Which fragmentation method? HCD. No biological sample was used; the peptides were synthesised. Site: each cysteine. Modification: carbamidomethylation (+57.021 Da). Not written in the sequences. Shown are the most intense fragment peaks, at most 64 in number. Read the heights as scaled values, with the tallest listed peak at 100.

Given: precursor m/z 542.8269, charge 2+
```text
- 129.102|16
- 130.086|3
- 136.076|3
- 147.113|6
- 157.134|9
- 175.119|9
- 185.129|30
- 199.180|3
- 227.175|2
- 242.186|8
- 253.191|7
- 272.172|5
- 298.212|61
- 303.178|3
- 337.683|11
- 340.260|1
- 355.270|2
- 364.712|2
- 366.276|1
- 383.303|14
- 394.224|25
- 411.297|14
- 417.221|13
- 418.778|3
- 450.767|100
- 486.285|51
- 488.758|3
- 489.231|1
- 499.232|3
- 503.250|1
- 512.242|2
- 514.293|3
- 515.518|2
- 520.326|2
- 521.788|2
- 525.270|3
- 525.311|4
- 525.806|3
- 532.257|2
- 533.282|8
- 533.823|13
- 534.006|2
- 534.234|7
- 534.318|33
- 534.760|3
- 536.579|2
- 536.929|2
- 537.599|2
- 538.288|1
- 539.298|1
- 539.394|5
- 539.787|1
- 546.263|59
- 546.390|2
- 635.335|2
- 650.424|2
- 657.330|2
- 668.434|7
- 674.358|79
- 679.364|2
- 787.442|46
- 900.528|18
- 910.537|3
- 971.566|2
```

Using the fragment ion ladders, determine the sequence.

Neutral precursor mass: 1083.639 Da, from m/z 542.8269 at charge 2+.

From a start of water plus a proton (19.018), the y ions read from the C-terminal end:
y1 175.119: +156.101 = R
y2 303.178: +128.059 = Q
y3 417.221: +114.043 = N
y4 546.263: +129.042 = E
y5 674.358: +128.095 = K
y6 787.442: +113.084 = L/I
y7 900.528: +113.086 = L/I
y8 971.566: +71.038 = A
What is left from the last y ion to MH+: 113.08 = L/I

b series from the N-terminal end, starting value H+ (1.007):
b2 185.129: +184.122 = maybe A + L/I; order not shown
b3 298.212: +113.083 = L/I
b4 411.297: +113.085 = L/I
b5 539.394: +128.097 = K
b6 668.434: +129.040 = E
b8 910.537: +242.103 = maybe N + Q; order not shown
End of the b ladder to MH+ - H2O: 156.10 = R

The matching sequence is LALLKENQR, which has a calculated mass of 1083.640 Da. The steps do not tell L from I, so the letters chosen there are not shown by the ladders.

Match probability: 99%
Fragment matches:
ion	m/z
y1	175.119
y2	303.178
y3	417.221
y4	546.263
y5	674.358
y5^2	337.683
y6	787.442
y6^2	394.224
y7	900.528
y7^2	450.767
y8	971.566
y8^2	486.285
b2	185.129
b3	298.212
b4	411.297
b5	539.394
b6	668.434
b8	910.537
y5-17	657.330
b6-18	650.424
a2	157.134
a4	383.303
precursor-18^2	533.823
precursor-17^2	534.318
internal LL-28	199.180
internal LL	227.175
internal LK	242.186
internal LLK	355.270